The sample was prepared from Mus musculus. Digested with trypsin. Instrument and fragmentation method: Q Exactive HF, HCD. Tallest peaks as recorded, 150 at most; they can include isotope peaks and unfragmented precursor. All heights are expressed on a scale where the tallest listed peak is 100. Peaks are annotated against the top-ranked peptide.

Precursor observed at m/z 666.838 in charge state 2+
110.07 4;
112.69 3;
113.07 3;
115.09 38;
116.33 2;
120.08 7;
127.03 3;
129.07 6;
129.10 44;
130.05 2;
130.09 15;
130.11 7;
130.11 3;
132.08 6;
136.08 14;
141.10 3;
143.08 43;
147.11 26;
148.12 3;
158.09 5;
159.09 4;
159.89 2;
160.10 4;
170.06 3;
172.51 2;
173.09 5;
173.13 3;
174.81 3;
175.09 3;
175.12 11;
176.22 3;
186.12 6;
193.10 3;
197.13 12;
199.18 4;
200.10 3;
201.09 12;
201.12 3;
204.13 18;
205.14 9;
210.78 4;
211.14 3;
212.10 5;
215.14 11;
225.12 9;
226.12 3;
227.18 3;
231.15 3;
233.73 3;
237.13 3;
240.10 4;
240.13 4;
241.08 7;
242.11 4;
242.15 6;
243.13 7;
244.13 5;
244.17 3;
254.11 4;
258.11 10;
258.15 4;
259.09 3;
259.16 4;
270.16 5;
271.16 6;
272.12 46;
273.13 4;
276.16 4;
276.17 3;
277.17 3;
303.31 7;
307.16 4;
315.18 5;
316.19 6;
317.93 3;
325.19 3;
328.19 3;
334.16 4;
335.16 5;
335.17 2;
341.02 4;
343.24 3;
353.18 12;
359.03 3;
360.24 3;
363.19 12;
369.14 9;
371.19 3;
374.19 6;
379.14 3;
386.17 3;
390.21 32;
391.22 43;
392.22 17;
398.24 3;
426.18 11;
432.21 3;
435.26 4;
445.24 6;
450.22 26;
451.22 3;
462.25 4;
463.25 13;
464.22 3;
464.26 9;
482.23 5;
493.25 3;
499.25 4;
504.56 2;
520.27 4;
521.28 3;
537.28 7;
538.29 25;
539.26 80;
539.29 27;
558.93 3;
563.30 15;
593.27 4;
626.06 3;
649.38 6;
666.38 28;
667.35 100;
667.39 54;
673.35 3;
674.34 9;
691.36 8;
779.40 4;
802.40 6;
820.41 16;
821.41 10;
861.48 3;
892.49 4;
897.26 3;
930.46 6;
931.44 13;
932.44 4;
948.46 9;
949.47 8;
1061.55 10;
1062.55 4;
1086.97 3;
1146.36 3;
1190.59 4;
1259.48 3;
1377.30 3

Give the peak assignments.
147.11 y1, 276.16 y2, 363.19 y3, 450.22 y4, 563.30 y5, 691.36 y6, 820.41 y7, 948.46 y8, 1061.55 y9, 1190.59 y10, 143.08 b2, 272.12 b3, 129.10 y1-H2O, 130.09 y1-NH3, 258.15 y2-H2O, 432.21 y4-H2O, 673.35 y6-H2O, 674.34 y6-NH3, 802.40 y7-H2O, 930.46 y8-H2O, 931.44 y8-NH3, 254.11 b3-H2O, 115.09 a2, 244.13 a3, 353.18 int. ELQ-H2O, 371.19 int. ELQ, 386.17 int. QEQ, 499.25 int. LQEQ, 130.11 y1-H2O+i, 148.12 y1+i, 273.13 b3+i, 451.22 y4+i, 821.41 y7+i, 932.44 y8-NH3+i, 949.47 y8+i, 1062.55 y9+i

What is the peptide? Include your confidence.
AAELQEQLSSEK (prob. 99%)

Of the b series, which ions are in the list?
b2 and b3.

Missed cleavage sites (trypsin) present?
Missed sites: 0.